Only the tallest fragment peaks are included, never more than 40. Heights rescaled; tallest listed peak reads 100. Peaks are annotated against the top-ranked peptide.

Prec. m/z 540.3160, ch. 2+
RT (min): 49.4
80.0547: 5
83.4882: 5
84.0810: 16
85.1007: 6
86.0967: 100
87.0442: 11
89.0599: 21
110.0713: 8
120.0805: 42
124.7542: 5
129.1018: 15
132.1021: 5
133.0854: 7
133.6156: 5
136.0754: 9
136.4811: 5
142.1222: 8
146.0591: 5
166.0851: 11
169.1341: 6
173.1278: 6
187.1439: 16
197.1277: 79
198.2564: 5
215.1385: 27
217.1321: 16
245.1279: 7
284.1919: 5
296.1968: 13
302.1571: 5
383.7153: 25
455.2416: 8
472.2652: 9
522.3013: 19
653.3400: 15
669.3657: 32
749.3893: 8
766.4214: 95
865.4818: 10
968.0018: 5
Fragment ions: {"y1": 132.10, "y4": 522.30, "y5": 669.37, "y6": 766.42, "y6(2+)": 383.72, "y7": 865.48, "b2": 215.14, "y6-17": 749.39, "b2-18": 197.13, "b3-18": 296.20, "a2": 187.14, "internal PF-28": 217.13, "internal PF": 245.13, "internal PFAR": 472.27, "immonium L/I": 86.10, "immonium F": 120.08, "immonium Y": 136.08}
Potential peptides:
* LTVPFARYL [99%]
Formula: C53H82N12O12; Monoisotopic mass: 1078.6175 Da; Intensity explained: 73%; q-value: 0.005; Precursor neutral mass: 1078.617 Da; Order not shown by the fragments: L1-T2, A6-Y8

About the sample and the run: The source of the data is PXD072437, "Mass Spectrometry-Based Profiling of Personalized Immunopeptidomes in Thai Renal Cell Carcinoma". Origin (species): Homo sapiens. Sample details: material: kidney tumour tissue; clinical group: renal cell carcinoma; extract: HLA class I immunopeptides (W6/32 immunoprecipitation); fraction: 9. Keep in mind that nobody digested this sample with a protease before measuring it. Instrument: Q Exactive HF.